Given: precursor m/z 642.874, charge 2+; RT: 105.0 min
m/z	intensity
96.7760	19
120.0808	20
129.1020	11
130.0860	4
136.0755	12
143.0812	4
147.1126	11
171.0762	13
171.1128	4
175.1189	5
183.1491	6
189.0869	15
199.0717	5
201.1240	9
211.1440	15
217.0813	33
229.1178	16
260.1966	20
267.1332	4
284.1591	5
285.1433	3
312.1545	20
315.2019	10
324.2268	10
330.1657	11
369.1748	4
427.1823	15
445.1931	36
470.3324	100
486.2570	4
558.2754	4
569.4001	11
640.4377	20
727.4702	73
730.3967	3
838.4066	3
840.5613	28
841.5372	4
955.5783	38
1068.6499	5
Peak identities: {"y1": 147.1126, "y2": 260.1966, "y4": 470.3324, "y5": 569.4001, "y6": 640.4377, "y7": 727.4702, "y8": 840.5613, "y9": 955.5783, "b2": 217.0813, "b3": 330.1657, "b4": 445.1931, "b5": 558.2754, "y1-H2O": 129.1020, "y1-NH3": 130.0860, "b2-H2O": 199.0717, "b3-H2O": 312.1545, "b4-H2O": 427.1823, "a2": 189.0869, "internal AV": 171.1128, "internal PI-CO": 183.1491, "internal IS": 201.1240, "internal PI": 211.1440, "internal LD": 229.1178, "internal PIL": 324.2268}
Top candidate: N(+0.98)TLDISAVPILK (99%)
Cleavages seen: 9 of 11; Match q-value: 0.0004; Species: Bacillus subtilis; Precursor neutral mass: 1283.733 Da; Residues whose order the peaks leave open: N1-T2, P9-I10

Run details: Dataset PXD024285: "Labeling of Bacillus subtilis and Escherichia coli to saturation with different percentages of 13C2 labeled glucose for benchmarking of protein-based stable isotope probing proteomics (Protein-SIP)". The study's record names Escherichia coli and Bacillus subtilis subsp. subtilis 6051-HGW. The peptides result from digestion with trypsin. Measured on Q Exactive Plus (HCD).